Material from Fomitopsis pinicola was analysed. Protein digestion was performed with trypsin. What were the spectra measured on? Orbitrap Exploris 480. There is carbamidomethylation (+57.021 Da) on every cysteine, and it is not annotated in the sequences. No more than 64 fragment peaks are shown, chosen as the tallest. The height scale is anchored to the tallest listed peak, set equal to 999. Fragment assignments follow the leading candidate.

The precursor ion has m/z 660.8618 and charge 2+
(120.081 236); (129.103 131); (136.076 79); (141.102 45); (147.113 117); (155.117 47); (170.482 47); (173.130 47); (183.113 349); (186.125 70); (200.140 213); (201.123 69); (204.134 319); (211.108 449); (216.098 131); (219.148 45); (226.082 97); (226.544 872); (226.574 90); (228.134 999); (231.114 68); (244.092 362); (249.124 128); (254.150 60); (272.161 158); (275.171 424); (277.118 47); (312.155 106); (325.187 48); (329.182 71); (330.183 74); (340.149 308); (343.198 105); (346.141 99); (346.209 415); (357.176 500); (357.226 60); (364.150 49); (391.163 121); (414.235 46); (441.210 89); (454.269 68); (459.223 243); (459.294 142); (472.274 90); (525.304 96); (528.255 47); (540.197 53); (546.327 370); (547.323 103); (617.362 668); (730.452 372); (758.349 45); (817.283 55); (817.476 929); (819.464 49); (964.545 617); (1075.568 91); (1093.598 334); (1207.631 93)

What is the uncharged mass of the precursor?
Evaluating 2 × (m/z − 1.00728) gives 1319.709 Da.

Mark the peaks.
ion	m/z
y1 +K	147.113
y2 +G	204.134
y3 +A	275.171
y4 +A	346.209
y5 +L	459.294
y6 +S	546.327
y7 +A	617.362
y8 +L	730.452
y9 +S	817.476
y10 +F	964.545
y11 +E	1093.598
y12 +N	1207.631
b2 +LN	228.134
b3 +E	357.176
y1-H2O	129.103
y2-H2O	186.125
y11-H2O	1075.568
b2-NH3	211.108
b3-NH3	340.149
a2	200.140
a3	329.182
int. SL-CO	173.130
int. SL-H2O	183.113
int. SL	201.123
int. NE-CO	216.098
int. NE-H2O	226.082
int. NE	244.092
int. EF-CO	249.124
int. SLA-H2O	254.150
int. SLA	272.161
int. EF	277.118
int. ASLA	343.198
int. EFS-H2O	346.141
int. EFS	364.150
int. NEF	391.163
Imm-F	120.081

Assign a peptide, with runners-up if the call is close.
LNEFSLASLAAGK (99%)

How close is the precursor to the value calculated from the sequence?
The deviation from the calculated m/z of 660.8615 is +0.4 ppm.